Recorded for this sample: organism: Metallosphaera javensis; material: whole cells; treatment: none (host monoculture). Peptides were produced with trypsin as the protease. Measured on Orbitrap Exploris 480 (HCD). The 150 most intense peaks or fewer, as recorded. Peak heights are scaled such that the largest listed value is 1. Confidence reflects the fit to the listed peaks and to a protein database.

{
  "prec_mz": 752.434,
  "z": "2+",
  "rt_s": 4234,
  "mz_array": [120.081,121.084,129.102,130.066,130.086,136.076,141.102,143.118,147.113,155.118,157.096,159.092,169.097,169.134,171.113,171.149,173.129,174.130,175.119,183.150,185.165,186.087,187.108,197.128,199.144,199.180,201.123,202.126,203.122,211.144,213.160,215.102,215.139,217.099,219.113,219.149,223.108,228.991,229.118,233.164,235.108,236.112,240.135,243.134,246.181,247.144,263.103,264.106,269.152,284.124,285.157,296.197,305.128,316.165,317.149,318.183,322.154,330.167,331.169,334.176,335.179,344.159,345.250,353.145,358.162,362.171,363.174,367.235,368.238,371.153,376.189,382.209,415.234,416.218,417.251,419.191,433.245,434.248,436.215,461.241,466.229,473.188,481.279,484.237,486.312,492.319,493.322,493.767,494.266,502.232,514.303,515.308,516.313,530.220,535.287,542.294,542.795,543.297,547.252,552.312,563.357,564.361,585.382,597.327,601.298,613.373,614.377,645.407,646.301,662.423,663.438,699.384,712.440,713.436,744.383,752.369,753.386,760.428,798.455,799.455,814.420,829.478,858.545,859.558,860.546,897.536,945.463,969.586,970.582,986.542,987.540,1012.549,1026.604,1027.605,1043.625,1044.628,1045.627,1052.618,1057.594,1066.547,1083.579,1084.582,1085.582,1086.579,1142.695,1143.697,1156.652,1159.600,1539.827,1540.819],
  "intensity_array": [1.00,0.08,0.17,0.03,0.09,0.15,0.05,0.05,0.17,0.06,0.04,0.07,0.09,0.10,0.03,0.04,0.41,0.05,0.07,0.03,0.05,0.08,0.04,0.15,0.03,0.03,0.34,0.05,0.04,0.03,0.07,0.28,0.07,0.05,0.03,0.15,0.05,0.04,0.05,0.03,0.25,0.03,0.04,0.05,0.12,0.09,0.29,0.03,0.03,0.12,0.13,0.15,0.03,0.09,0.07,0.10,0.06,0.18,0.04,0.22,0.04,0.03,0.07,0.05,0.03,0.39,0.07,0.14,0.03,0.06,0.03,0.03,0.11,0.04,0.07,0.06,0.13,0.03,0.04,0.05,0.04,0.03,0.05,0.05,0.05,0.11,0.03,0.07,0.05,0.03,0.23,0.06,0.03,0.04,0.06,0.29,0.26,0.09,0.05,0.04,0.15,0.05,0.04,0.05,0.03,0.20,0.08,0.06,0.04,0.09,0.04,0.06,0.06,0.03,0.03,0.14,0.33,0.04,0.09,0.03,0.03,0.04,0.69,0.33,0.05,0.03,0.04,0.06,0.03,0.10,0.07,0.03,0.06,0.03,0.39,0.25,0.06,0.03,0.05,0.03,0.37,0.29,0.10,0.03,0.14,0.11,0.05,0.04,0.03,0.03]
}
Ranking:
1. VN[Deamidated]FVGQPVVAFVVK: 98%
Modifications: deamidation on N2
Explained intensity: 44%
Bond coverage: 10 of 13
Neutral mass: 1502.853 Da
Stretches of unproven order: V1-N2, G5-Q6, P7-V8
Ions assigned: 120.081 imm(F), 858.545 y8, 362.171 b3, 1043.625 y10, 215.102 b2, 1044.628 y10 13C, 514.303 internal PVVAF, 334.176 a3, 613.373 internal PVVAFV, 147.113 y1, 129.102 y1-H2O, 296.197 internal PVV, 563.357 y5, 367.235 internal PVVA, 1142.695 y11, 433.245 a4, 285.157 internal VGQ, 246.181 y2, 1143.697 y11 13C, 492.319 y4, 318.183 internal VAF, 662.423 y6, 130.086 y1-NH3, 614.377 internal PVVAFV 13C, 121.084 imm(F) 13C, 363.174 b3 13C, 417.251 internal VVAF, 345.250 y3, 515.308 internal PVVAF 13C, 969.586 y9-NH3, 1026.604 y10-NH3, 419.191 internal N[Deamidated]FVG, 1045.627 y10 13C2, 461.241 b4, 564.361 y5 13C, 335.179 a3 13C, 187.108 a2, 1012.549 b10, 434.248 a4 13C, 368.238 internal PVVA 13C, 382.209 internal VGQP, 344.159 b3-H2O, 970.582 y9-NH3 13C, 1027.605 y10-NH3 13C, 493.322 y4 13C, 516.313 internal PVVAF 13C2